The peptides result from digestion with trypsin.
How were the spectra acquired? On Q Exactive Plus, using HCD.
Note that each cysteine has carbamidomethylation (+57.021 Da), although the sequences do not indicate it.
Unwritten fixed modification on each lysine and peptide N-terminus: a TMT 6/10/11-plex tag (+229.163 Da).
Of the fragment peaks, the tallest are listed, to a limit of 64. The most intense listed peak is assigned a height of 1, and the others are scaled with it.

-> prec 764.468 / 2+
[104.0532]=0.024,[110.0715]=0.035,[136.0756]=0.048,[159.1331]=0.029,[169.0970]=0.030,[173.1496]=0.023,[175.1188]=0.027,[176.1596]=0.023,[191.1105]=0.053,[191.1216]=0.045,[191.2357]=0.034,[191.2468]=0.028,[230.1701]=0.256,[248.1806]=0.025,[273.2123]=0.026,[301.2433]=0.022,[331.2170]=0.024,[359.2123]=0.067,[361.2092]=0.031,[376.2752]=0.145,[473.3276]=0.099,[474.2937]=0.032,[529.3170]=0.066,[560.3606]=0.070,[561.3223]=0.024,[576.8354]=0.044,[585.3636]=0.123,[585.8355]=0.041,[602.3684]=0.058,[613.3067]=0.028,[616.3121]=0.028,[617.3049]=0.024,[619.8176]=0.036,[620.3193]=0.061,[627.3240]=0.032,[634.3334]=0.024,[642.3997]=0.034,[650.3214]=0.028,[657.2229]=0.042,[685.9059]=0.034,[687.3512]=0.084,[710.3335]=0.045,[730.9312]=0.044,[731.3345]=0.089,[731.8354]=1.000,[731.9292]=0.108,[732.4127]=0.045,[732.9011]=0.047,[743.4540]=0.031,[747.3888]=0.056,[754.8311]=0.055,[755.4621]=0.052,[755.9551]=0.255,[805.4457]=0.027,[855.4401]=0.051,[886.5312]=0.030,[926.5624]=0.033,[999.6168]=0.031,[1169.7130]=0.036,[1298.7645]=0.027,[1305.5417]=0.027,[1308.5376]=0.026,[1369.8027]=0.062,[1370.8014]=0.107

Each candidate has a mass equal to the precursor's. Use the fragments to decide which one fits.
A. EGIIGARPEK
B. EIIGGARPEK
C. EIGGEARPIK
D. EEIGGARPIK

EGIIGARPEK, candidate A. Match counts for b and y ions: 11 for A, 9 for B, 7 for C and 5 for D.

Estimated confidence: 99%
Ions assigned: 376.28 -> y1 | 602.37 -> y3 | 886.53 -> y6 | 999.62 -> y7 | 1169.71 -> y9 | 585.36 -> y9^2 | 359.21 -> b1 | 529.32 -> b3 | 642.40 -> b4 | 926.56 -> b7 | 576.84 -> b9^2 | 331.22 -> a1 | 755.46 -> prec-H2O^2 | 755.96 -> prec-NH3^2 | 230.17 -> cleaved tag